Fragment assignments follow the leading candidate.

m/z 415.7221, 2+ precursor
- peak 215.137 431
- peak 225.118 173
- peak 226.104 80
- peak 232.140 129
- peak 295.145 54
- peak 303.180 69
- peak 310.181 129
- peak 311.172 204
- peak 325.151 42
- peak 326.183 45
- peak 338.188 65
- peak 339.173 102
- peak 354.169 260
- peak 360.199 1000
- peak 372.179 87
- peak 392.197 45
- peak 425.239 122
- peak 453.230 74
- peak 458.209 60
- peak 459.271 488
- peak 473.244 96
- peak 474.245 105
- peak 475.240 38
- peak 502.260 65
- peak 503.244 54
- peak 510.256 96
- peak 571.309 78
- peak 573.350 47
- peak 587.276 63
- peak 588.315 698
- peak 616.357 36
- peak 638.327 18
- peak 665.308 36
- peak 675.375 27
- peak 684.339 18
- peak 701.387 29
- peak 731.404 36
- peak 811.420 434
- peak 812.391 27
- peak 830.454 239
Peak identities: y2 at 232.140 | y3 at 303.180 | b3-H2O at 354.169 | y4 at 360.199 | b3 at 372.179 | y5 at 459.271 | b5-H2O at 510.256 | y6 at 588.315
Rank 1: EIEVGAGR
Reliability: 0.99
Mods: none
Chemical formula: C34H59N11O13
Calculated monoisotopic mass: 829.4294 Da
Explained intensity: 48%
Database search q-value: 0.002
Observed mass: 829.430 Da
Order not shown by the fragments: E1-I2, G7-R8

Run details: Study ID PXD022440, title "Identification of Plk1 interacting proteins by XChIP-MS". Organism: Xenopus laevis. Conditions of this sample: material: chromatin immunoprecipitate from sperm nuclei replicated in egg extract; extract: formaldehyde cross-linked chromatin immunoprecipitation, in-gel tryptic digest. enzyme=trypsin. Source instrument: TripleTOF 4600.